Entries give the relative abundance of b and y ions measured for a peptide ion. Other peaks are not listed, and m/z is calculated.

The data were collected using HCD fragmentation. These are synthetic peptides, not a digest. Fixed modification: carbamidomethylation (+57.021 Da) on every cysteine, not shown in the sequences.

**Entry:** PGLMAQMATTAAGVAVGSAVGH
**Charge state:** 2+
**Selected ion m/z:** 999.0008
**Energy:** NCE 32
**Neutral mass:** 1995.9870
[155.081]=340 "b2"
[156.077]=709 "y1"
[213.098]=999 "y2"
[268.166]=879 "b3"
[312.167]=370 "y3"
[383.204]=200 "y4"
[399.206]=440 "b4"
[470.243]=599 "b5"
[527.257]=749 "y6"
[598.302]=509 "b6"
[599.315]=160 "y14²⁺"
[626.326]=320 "y7"
[697.363]=460 "y8"
[729.342]=290 "b7"
[796.431]=80 "y9"
[800.379]=220 "b8"
[853.453]=320 "y10"
[901.427]=130 "b9"
[924.490]=250 "y11"
[995.527]=200 "y12"
[1002.475]=50 "b10"
[1073.512]=70 "b11"
[1096.575]=200 "y13"
[1144.549]=70 "b12"
[1197.622]=270 "y14"
[1201.570]=110 "b13"
[1268.659]=290 "y15"
[1300.639]=80 "b14"
[1371.676]=60 "b15"
[1399.700]=190 "y16"
[1470.744]=20 "b16"
[1527.766]=50 "b17"
[1598.796]=90 "y18"
[1729.836]=20 "y19"

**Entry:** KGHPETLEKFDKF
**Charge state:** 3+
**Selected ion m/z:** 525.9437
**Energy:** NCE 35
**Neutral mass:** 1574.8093
[166.086]=999 "y1"
[186.124]=244 "b2"
[275.143]=133 "b5²⁺"
[294.181]=400 "y2"
[323.183]=644 "b3"
[325.666]=133 "b6²⁺"
[342.689]=67 "y5²⁺"
[382.208]=44 "b7²⁺"
[407.211]=22 "y6²⁺"
[409.208]=155 "y3"
[420.235]=22 "b4"
[446.730]=44 "b8²⁺"
[549.278]=111 "b5"
[556.277]=200 "y4"
[584.311]=44 "b10²⁺"
[627.324]=266 "y10²⁺"
[641.825]=111 "b11²⁺"
[650.326]=155 "b6"
[684.372]=200 "y5"
[695.854]=44 "y11²⁺"
[705.872]=67 "b12²⁺"
[724.364]=89 "y12²⁺"
[763.410]=89 "b7"
[813.414]=133 "y6"
[892.452]=89 "b8"
[926.498]=44 "y7"
[1027.546]=89 "y8"
[1156.589]=22 "y9"
[1253.641]=67 "y10"

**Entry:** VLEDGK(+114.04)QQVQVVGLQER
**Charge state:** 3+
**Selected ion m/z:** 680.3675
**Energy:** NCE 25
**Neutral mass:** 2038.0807
[175.119]=120 "y1"
[213.160]=460 "b2"
[304.162]=40 "y2"
[342.202]=110 "b3"
[351.201]=60 "y6²⁺"
[432.220]=130 "y3"
[457.229]=50 "b4"
[506.757]=110 "b8²⁺"
[514.251]=40 "b5"
[545.304]=110 "y4"
[556.291]=150 "b9²⁺"
[602.326]=999 "y5"
[620.320]=290 "b10²⁺"
[669.854]=170 "b11²⁺"
[701.394]=869 "y6"
[756.389]=100 "b6"
[763.426]=70 "y12²⁺"
[791.937]=70 "y13²⁺"
[800.462]=569 "y7"
[849.450]=280 "y14²⁺"
[884.447]=100 "b7"
[913.971]=639 "y15²⁺"
[928.521]=609 "y8"
[970.513]=140 "y16²⁺"
[1012.506]=150 "b8"
[1027.589]=160 "y9"
[1111.574]=110 "b9"
[1155.648]=90 "y10"
[1239.633]=50 "b10"

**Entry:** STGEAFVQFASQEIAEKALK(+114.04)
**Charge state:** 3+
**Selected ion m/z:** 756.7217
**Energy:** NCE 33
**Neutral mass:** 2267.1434
[189.087]=410 "b2"
[246.108]=90 "b3"
[261.156]=809 "y1"
[374.240]=440 "y2"
[375.151]=160 "b4"
[443.771]=30 "y7²⁺"
[445.277]=210 "y3"
[573.372]=400 "y4"
[593.257]=150 "b6"
[692.325]=140 "b7"
[702.414]=390 "y5"
[724.891]=60 "y12²⁺"
[773.452]=999 "y6"
[788.920]=60 "y13²⁺"
[820.384]=150 "b8"
[838.454]=80 "y14²⁺"
[886.536]=500 "y7"
[911.989]=30 "y15²⁺"
[967.452]=70 "b9"
[1004.505]=30 "b19²⁺"
[1015.578]=380 "y8"
[1038.489]=60 "b10"
[1040.539]=40 "y18²⁺"
[1143.637]=100 "y9"
[1230.669]=350 "y10"
[1301.706]=200 "y11"
[1448.774]=170 "y12"
[1576.833]=60 "y13"

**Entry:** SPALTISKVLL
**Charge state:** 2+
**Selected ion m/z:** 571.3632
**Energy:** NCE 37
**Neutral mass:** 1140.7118
[132.102]=80 "y1"
[185.092]=629 "b2"
[245.186]=150 "y2"
[256.129]=999 "b3"
[369.213]=150 "b4"
[399.740]=20 "b8²⁺"
[470.261]=110 "b5"
[472.349]=90 "y4"
[527.847]=20 "y10²⁺"
[559.381]=160 "y5"
[583.345]=70 "b6"
[670.377]=40 "b7"
[672.465]=60 "y6"
[773.513]=110 "y7"
[798.472]=70 "b8"
[886.597]=40 "y8"
[897.540]=140 "b9"
[957.634]=40 "y9"
[1010.624]=10 "b10"

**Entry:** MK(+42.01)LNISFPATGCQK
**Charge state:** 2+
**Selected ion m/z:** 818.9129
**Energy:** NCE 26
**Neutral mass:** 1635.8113
[147.113]=10 "y1"
[302.153]=759 "b2"
[415.237]=370 "b3"
[435.202]=30 "y3"
[492.223]=120 "y4"
[529.280]=230 "b4"
[593.271]=130 "y5"
[642.364]=250 "b5"
[664.308]=30 "y6"
[729.396]=50 "b6"
[753.393]=50 "y13²⁺"
[761.361]=999 "y7"
[876.465]=60 "b7"
[908.429]=370 "y8"
[995.461]=999 "y9"
[1108.546]=270 "y10"
[1222.589]=509 "y11"
[1335.673]=539 "y12"

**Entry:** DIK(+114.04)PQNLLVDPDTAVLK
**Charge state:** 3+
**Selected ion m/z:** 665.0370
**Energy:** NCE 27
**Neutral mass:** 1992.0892
[147.113]=50 "y1"
[229.118]=150 "b2"
[260.197]=30 "y2"
[372.219]=250 "y7²⁺"
[405.709]=100 "b6²⁺"
[429.732]=70 "y8²⁺"
[462.251]=240 "b7²⁺"
[471.256]=420 "b3"
[518.793]=80 "b8²⁺"
[531.350]=80 "y5"
[568.327]=30 "b9²⁺"
[646.377]=60 "y6"
[696.367]=90 "b5"
[743.430]=809 "y7"
[761.927]=190 "y14²⁺"
[810.410]=180 "b6"
[858.457]=699 "y8"
[867.457]=90 "b15²⁺"
[882.996]=240 "y15²⁺"
[923.495]=340 "b7"
[957.525]=999 "y9"
[1036.579]=160 "b8"
[1070.609]=330 "y10"
[1297.736]=40 "y12"

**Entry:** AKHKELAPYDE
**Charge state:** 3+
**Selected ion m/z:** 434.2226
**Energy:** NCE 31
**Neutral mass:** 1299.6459
[148.060]=999 "y1"
[200.139]=110 "b2"
[263.087]=390 "y2"
[337.198]=50 "b3"
[354.214]=50 "b6²⁺"
[389.732]=500 "b7²⁺"
[438.259]=849 "b8²⁺"
[465.293]=20 "b4"
[519.790]=320 "b9²⁺"
[577.304]=280 "b10²⁺"
[594.336]=30 "b5"
[707.420]=70 "b6"
[778.457]=330 "b7"
[875.510]=20 "b8"

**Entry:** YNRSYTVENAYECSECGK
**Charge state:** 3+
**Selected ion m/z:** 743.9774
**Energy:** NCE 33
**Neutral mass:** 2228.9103
[147.113]=180 "y1"
[204.134]=210 "y2"
[261.127]=50 "b4²⁺"
[364.165]=629 "y3"
[434.215]=120 "b3"
[493.208]=200 "y4"
[507.238]=70 "b8²⁺"
[516.692]=60 "y8²⁺"
[521.247]=70 "b4"
[564.259]=60 "b9²⁺"
[580.240]=549 "y5"
[599.778]=270 "b10²⁺"
[684.310]=210 "b5"
[740.270]=999 "y6"
[785.358]=569 "b6"
[869.313]=939 "y7"
[884.426]=549 "b7"
[1013.469]=629 "b8"
[1032.376]=899 "y8"
[1103.413]=260 "y9"
[1127.512]=270 "b9"
[1198.549]=340 "b10"
[1217.456]=220 "y10"
[1346.499]=60 "y11"

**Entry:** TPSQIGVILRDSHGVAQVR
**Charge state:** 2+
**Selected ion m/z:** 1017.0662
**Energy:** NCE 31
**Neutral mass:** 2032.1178
[175.119]=692 "y1"
[414.198]=230 "b4"
[473.283]=77 "y4"
[527.282]=154 "b5"
[629.373]=77 "y6"
[731.394]=77 "b14²⁺"
[766.432]=154 "y7"
[810.471]=77 "y15²⁺"
[853.464]=999 "y8"
[880.476]=230 "b17²⁺"
[918.016]=230 "y17²⁺"
[966.542]=154 "y18²⁺"
[968.491]=154 "y9"
[1065.641]=77 "b10"
[1180.668]=615 "b11"

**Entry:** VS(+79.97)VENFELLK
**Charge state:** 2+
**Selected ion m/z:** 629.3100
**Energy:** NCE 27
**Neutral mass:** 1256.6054
[147.113]=360 "y1"
[260.197]=230 "y2"
[267.074]=220 "b2"
[446.742]=70 "y7²⁺"
[495.185]=30 "b4"
[496.277]=50 "y8²⁺"
[502.324]=200 "y4"
[649.392]=230 "y5"
[763.435]=749 "y6"
[892.477]=999 "y7"
[991.546]=460 "y8"
[1158.544]=290 "y9"

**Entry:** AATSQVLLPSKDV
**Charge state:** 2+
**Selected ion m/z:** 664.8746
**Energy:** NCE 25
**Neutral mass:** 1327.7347
[118.086]=60 "y1"
[143.081]=60 "b2"
[233.113]=60 "y2"
[244.129]=80 "b3"
[331.161]=20 "b4"
[361.208]=50 "y3"
[448.240]=40 "y4"
[459.220]=70 "b5"
[545.293]=999 "y5"
[558.288]=140 "b6"
[593.838]=40 "y11²⁺"
[606.335]=90 "b12²⁺"
[658.377]=270 "y6"
[671.372]=170 "b7"
[771.461]=200 "y7"
[784.456]=180 "b8"
[870.529]=130 "y8"
[998.588]=40 "y9"
[1085.620]=40 "y10"
[1186.668]=40 "y11"